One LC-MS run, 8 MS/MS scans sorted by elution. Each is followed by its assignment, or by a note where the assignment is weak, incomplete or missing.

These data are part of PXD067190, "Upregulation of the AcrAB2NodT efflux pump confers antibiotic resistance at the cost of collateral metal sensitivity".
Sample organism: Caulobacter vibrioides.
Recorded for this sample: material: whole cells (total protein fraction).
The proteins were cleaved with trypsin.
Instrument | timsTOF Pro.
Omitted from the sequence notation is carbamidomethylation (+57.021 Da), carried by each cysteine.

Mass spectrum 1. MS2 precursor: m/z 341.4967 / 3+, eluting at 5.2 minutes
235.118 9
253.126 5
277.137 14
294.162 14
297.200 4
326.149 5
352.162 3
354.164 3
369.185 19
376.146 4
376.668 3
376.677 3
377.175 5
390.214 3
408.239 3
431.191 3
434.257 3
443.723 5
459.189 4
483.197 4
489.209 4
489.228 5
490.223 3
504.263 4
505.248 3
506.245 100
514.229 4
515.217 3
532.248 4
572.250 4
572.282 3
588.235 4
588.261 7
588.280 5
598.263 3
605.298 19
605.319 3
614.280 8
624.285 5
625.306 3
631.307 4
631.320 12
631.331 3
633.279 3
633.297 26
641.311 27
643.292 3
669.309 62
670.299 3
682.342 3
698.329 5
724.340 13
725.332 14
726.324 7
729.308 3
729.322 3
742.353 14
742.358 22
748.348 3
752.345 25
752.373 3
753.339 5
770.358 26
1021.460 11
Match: HRPDYTPH, fairly confident, 90%
Peak assignments:
mz,ion
235.118,y2-H2O
253.126,y2
277.137,b2-NH3
294.162,b2
326.149,b5-H2O++
369.185,RPD internal
376.146,PDY internal
376.677,b6-H2O++
377.175,b6-NH3++
489.228,b4-NH3
506.245,b4
532.248,RPDY internal
641.311,a5
669.309,b5
729.322,y6
742.358,a6
752.345,b6-H2O
753.339,b6-NH3
770.358,b6

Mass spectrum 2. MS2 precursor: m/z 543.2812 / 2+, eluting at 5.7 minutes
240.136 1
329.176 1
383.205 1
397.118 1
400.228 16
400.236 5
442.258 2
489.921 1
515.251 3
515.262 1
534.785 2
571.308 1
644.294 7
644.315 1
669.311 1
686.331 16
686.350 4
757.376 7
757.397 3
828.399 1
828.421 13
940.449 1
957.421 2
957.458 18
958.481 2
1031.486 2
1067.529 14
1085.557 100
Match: KEALEDPQR, tentative, 50% / KEAIEDPQR, tentative, 50%
Peak assignments under the best match:
mz,ion
240.136,b2-H2O
329.176,b3
383.205,y3-NH3
400.228,y3
442.258,b4
515.262,y4
571.308,b5
644.294,y5
669.311,b6-NH3
686.331,b6
757.376,y6
828.421,y7
940.449,y8-NH3
957.458,y8
1085.557,parent

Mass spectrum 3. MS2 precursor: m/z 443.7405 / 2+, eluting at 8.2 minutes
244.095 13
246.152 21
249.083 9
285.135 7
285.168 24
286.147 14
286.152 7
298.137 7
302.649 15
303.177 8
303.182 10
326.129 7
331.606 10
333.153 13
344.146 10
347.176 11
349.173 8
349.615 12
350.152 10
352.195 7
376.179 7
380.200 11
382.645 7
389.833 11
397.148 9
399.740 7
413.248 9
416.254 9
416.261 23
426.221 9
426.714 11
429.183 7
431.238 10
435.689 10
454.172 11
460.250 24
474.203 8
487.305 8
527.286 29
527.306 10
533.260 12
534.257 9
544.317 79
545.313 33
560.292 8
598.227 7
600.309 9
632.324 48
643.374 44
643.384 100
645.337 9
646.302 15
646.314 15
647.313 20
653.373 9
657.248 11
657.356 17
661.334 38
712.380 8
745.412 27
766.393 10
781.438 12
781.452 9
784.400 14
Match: DQVQLQR, fairly confident, 95%
Peak assignments:
mz,ion
244.095,b2
285.168,y2-H2O
286.152,y2-NH3
303.177,y2
326.129,b3-NH3
416.261,y3
527.286,y4-NH3
544.317,y4
643.384,y5

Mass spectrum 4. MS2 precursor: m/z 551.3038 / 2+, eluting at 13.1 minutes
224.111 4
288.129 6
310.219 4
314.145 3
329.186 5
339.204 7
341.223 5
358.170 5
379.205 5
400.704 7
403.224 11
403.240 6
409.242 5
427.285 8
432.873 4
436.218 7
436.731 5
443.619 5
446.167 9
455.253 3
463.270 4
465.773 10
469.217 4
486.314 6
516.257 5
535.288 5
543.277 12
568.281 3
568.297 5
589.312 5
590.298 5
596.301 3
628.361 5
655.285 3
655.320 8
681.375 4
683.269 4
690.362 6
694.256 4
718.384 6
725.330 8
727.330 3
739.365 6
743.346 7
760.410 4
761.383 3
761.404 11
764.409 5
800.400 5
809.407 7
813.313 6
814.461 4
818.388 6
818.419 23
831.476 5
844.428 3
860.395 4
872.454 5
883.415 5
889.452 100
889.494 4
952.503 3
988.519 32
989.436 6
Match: IVAGATWGQAK, confident, 99%
Peak assignments:
mz,ion
329.186,y3-NH3
341.223,b4
400.704,y8-H2O++
403.224,y4
436.218,y9-H2O++
589.312,y5
681.375,b7-H2O
690.362,y6
761.404,y7
800.400,y8-H2O
818.419,y8
889.452,y9
988.519,y10

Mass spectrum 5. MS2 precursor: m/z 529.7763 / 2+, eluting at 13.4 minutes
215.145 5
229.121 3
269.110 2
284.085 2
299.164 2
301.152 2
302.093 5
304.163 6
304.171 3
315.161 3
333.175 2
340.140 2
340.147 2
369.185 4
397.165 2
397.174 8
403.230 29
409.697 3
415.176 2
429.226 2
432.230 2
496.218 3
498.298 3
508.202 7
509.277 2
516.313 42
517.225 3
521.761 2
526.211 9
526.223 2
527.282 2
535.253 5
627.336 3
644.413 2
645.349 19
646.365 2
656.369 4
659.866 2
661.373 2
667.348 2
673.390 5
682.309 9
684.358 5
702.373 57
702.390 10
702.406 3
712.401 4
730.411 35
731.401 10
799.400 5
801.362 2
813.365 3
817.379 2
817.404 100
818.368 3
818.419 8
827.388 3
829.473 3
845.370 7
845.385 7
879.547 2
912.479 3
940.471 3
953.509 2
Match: DGGVGGALVEGK, leaning, 70%
Peak assignments:
mz,ion
315.161,y3-H2O
333.175,y3
496.218,b7-H2O
656.369,y7-NH3
673.390,y7
712.401,y8-H2O
730.411,y8
829.473,y9

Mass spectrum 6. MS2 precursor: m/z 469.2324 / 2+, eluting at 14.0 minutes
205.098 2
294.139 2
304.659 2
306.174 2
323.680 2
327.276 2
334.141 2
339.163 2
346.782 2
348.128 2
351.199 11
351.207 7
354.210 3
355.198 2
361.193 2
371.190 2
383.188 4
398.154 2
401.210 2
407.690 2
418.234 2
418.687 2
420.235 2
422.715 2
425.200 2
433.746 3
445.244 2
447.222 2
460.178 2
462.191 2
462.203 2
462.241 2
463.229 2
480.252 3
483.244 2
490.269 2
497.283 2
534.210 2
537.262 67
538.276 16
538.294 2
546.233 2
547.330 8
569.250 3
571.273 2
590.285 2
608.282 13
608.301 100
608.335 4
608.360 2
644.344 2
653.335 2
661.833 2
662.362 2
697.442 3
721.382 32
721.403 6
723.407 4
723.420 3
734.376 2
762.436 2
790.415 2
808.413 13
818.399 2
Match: ESLAGEFGK, confident, 99%
Peak assignments:
mz,ion
351.199,y3
361.193,y7++
371.190,LAGE internal
383.188,b4-H2O
537.262,y5
569.250,b6-H2O
590.285,y6-H2O
608.301,y6
721.382,y7
790.415,y8-H2O
808.413,y8

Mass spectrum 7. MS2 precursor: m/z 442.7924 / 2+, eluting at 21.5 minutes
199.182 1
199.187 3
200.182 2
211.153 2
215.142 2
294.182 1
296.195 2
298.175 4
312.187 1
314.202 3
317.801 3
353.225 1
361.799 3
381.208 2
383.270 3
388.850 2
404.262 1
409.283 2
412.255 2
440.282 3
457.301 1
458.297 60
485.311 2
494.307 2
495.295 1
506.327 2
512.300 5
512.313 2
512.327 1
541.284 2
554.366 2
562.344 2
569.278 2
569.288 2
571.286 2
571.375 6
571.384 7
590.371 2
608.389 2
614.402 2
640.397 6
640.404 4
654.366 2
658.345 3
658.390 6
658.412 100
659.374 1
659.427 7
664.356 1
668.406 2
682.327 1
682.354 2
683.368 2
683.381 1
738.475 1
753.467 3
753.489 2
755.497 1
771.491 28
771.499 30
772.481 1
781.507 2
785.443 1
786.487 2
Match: IISLPLTK, confident, 99%
Peak assignments:
mz,ion
199.182,a2
296.195,b3-H2O
298.175,SLP internal
409.283,b4-H2O
440.282,y4-H2O
458.297,y4
506.327,b5-H2O
571.384,y5
640.404,y6-H2O
658.412,y6
738.475,b7
753.489,y7-H2O
771.499,y7

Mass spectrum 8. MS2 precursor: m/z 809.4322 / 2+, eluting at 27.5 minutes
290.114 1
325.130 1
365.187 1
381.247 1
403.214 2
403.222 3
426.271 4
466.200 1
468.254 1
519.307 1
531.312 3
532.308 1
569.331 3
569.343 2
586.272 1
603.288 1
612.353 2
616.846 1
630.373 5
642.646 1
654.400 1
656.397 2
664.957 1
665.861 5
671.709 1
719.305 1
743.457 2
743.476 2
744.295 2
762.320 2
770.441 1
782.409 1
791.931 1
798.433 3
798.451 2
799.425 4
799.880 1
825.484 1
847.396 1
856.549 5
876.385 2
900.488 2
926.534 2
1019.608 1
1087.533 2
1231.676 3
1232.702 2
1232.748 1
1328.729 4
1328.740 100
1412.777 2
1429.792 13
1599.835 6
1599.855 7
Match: GMTPPDYLLVKPLSS, confident, 99%
Peak assignments:
mz,ion
290.114,b3
403.222,y4
426.271,KPLS internal
531.312,y5
630.373,y6
743.457,y7
744.295,b7-H2O
762.320,b7
856.549,y8
1019.608,y9
1087.533,b10
1231.676,y11
1328.740,y12
1412.777,y13-NH3
1429.792,y13